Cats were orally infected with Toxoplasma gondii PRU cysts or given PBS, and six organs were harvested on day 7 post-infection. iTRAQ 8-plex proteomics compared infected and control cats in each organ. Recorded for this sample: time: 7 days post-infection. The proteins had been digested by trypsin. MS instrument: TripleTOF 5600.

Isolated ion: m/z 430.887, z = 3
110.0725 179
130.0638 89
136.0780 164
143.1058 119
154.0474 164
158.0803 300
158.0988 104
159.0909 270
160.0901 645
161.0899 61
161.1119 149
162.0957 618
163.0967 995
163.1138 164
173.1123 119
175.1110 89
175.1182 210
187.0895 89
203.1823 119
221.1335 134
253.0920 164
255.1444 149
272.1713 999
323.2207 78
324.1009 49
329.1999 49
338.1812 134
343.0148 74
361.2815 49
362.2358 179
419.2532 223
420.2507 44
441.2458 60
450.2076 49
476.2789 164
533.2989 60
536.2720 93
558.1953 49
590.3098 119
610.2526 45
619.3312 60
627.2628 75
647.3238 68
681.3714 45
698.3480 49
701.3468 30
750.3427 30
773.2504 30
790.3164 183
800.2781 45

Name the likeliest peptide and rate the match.
[iTRAQ8plex]-GGGGGGWADPR (confident)

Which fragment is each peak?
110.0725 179 none
130.0638 89 none
136.0780 164 none
143.1058 119 none
154.0474 164 none
158.0803 300 none
158.0988 104 none
159.0909 270 imm(W)
160.0901 645 none
161.0899 61 none
161.1119 149 none
162.0957 618 none
163.0967 995 none
163.1138 164 none
173.1123 119 none
175.1110 89 none
175.1182 210 y(1)
187.0895 89 none
203.1823 119 none
221.1335 134 none
253.0920 164 none
255.1444 149 y(2)-NH3
272.1713 999 y(2)
323.2207 78 none
324.1009 49 none
329.1999 49 none
338.1812 134 none
343.0148 74 none
361.2815 49 none
362.2358 179 b(1)
419.2532 223 b(2)
420.2507 44 none
441.2458 60 none
450.2076 49 none
476.2789 164 b(3)
533.2989 60 b(4)
536.2720 93 none
558.1953 49 none
590.3098 119 b(5)
610.2526 45 none
619.3312 60 none
627.2628 75 none
647.3238 68 none
681.3714 45 none
698.3480 49 none
701.3468 30 y(6)
750.3427 30 none
773.2504 30 none
790.3164 183 none
800.2781 45 none

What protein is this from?
IKBKB interacting protein (IKBIP, A0ABI7Z4U2), residues 107 to 117.

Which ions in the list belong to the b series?
b1, b2, b3, b4 and b5.

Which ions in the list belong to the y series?
y1, y2 and y6.